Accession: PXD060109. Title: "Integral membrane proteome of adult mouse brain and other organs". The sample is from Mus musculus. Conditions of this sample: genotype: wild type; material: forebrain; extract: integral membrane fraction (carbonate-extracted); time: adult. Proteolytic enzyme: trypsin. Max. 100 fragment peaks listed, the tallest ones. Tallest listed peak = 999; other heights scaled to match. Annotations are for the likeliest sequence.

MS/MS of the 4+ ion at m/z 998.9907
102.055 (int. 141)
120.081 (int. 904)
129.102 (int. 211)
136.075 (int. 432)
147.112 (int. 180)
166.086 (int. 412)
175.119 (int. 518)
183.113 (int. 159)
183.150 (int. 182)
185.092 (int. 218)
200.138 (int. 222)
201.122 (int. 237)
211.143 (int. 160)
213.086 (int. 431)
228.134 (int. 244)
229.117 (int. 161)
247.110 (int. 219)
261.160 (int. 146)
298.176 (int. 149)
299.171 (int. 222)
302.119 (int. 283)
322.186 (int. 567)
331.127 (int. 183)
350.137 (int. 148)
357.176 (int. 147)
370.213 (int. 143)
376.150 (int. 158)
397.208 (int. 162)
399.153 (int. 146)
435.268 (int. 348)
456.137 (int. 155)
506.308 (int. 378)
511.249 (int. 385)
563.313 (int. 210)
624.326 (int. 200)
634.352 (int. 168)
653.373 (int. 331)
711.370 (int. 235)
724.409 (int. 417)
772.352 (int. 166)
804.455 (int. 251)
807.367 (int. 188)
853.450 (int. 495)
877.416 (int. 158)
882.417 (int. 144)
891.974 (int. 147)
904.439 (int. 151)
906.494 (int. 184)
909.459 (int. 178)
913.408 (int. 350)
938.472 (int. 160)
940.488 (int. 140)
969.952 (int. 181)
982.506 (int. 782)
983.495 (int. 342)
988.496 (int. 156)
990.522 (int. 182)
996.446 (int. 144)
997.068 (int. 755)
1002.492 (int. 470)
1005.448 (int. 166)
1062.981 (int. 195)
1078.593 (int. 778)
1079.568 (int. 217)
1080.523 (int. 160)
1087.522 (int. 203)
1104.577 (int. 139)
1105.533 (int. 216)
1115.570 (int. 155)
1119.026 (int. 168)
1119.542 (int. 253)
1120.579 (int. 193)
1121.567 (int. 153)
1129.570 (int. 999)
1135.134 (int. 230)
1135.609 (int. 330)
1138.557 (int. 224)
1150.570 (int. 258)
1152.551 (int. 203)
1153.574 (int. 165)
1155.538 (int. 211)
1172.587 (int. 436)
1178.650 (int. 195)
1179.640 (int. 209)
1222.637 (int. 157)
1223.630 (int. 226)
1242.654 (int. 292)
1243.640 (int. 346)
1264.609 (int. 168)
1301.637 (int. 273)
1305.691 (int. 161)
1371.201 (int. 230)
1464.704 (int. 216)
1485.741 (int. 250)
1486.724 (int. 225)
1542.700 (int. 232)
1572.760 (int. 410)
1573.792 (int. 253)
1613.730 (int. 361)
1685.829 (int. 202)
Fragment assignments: {"y_1+": 175.119, "y_2+": 322.186, "y_3+": 435.268, "y_4+": 506.308, "y_5+": 653.373, "y_6+": 724.409, "y_7+": 853.450, "y_8+": 982.506, "y_9+": 1129.570, "y_10+": 1242.654, "y_12+": 1485.741, "y_13+": 1572.760, "y_14+": 1685.829, "b_2+": 247.110, "b_3+": 376.150, "b_9+": 1150.570, "b_10+": 1264.609, "b_12+": 1542.700, "b_13+": 1613.730, "b_13++": 807.367, "b_15++": 913.408, "b_16++": 969.952, "b_17++": 1005.448, "b_19++": 1119.026, "y_17-H2O++": 983.495, "b_2-CH4SO+": 183.113, "b_7-H2O+": 904.439, "b_17-H2O++": 996.446, "int(IAN)": 299.171, "int(SNE)": 331.127, "int(YDA)": 350.137, "int(NEL)": 357.176, "int(APDI)": 397.208, "int(DAPD)": 399.153, "int(PDIAN)": 511.249, "immonium E": 102.055, "immonium F": 120.081, "immonium Y": 136.075}
Potential peptides:
* VM(ox)EYINRLDNYDAPDIANIAISNELFEEAFAIFR, probability 99%
Modifications: oxidation on M2; Monoisotopic mass: 3991.9302 Da; Precursor error: +0.9 ppm; Intensity explained: 46%; Cleavages seen: 23 of 33; Precursor neutral mass: 3991.934 Da; Order taken from the database: V1-M2, Y4-D9, Y11-D12, P14-D15, N18-I19, N23-E24